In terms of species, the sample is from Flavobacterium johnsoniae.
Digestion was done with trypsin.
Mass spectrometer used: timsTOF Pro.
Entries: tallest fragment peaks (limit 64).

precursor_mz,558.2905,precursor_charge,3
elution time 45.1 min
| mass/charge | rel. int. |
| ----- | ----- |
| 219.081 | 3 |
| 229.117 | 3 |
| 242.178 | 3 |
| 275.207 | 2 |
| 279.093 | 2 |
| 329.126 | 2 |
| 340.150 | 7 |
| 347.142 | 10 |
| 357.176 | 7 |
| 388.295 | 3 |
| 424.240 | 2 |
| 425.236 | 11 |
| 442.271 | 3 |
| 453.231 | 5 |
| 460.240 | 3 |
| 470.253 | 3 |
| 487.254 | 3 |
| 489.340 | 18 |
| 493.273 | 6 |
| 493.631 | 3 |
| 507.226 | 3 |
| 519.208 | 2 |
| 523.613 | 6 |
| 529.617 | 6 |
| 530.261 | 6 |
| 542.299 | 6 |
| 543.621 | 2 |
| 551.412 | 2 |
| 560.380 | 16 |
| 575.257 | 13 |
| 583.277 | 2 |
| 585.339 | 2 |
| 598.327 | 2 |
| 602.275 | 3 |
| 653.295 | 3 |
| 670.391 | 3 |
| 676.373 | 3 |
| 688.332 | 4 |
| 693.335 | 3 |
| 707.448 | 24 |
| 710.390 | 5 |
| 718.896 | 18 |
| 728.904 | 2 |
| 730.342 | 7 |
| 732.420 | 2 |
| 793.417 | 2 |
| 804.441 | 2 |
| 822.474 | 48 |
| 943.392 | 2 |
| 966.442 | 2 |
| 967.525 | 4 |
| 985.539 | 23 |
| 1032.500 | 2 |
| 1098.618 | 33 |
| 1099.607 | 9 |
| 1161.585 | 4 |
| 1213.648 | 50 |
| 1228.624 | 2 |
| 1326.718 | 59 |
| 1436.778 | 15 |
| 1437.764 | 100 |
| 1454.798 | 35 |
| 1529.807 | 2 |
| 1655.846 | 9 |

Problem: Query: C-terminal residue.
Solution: Residue: lysine (K).

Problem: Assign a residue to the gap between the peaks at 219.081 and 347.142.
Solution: A difference of 128.061 is observed; it matches glutamine (Q), residue mass 128.059.

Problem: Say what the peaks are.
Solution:
m/z 275.207: y2
m/z 388.295: y3
m/z 489.340: y4
m/z 560.380: y5
m/z 707.448: y6
m/z 822.474: y7
m/z 985.539: y8
m/z 493.273: y8^2
m/z 1098.618: y9
m/z 1213.648: y10
m/z 1326.718: y11
m/z 1454.798: y12
m/z 793.417: y13^2
m/z 219.081: b2
m/z 347.142: b3
m/z 575.257: b5
m/z 688.332: b6
m/z 966.442: b8
m/z 967.525: y8-H2O
m/z 598.327: y10-H2O^2
m/z 1436.778: y12-H2O
m/z 1437.764: y12-NH3
m/z 718.896: y12-H2O^2
m/z 329.126: b3-H2O
m/z 229.117: ID internal
m/z 357.176: QID internal

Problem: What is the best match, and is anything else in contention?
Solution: SMQIDLYDFATLKK (prob. 99%)